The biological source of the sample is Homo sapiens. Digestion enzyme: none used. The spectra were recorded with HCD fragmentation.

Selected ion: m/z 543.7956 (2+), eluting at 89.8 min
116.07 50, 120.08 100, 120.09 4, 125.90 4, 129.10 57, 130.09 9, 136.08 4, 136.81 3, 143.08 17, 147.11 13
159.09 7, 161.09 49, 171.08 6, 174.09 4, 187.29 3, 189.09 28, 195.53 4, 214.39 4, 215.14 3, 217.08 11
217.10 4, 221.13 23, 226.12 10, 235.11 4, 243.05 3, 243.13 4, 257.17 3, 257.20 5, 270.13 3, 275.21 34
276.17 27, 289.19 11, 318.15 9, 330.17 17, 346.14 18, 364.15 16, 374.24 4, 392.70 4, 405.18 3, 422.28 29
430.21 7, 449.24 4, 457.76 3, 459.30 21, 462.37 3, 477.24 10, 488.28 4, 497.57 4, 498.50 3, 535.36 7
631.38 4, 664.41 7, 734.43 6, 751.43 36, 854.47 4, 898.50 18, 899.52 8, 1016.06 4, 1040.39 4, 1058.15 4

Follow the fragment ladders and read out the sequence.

The precursor, m/z 543.7956 with charge state 2+, has neutral mass 1085.577 Da.

y ions: C-terminus first, starting mass water plus a proton (19.018):
y1 147.11: +128.09 = K
y2 275.21: +128.10 = K
y3 422.28: +147.07 = F
y4 535.36: +113.08 = L/I
y5 664.41: +129.05 = E
y6 751.43: +87.02 = S
y7 898.50: +147.07 = F
Step from the final y ion to the whole peptide (MH+): 188.08 = a gap (could be S + T, in either order)

That gives <gap 188.08>FSELFKK; these steps do not settle the rest. Read L as L or I.

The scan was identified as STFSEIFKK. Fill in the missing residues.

ST accounts for the 188.08 gap (calc. 188.080).
Its calculated mass is 1085.576 Da, and the precursor gives 1085.577.

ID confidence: 99%
Ions assigned:
120.08	imm(F)
129.10	y1-H2O
161.09	a2
751.43	y6
275.21	y2
422.28	y3
189.09	b2
276.17	int. FK
898.50	y7
346.14	int. FSE-H2O
330.17	int. SEI
364.15	int. FSE
147.11	y1
217.08	int. SE
318.15	b3-H2O
130.09	y1-NH3
664.41	y5
535.36	y4
171.08	b2-H2O
257.20	y2-H2O
217.10	int. FS-H2O
243.13	int. EI
235.11	int. FS
405.18	b4-H2O
215.14	int. EI-CO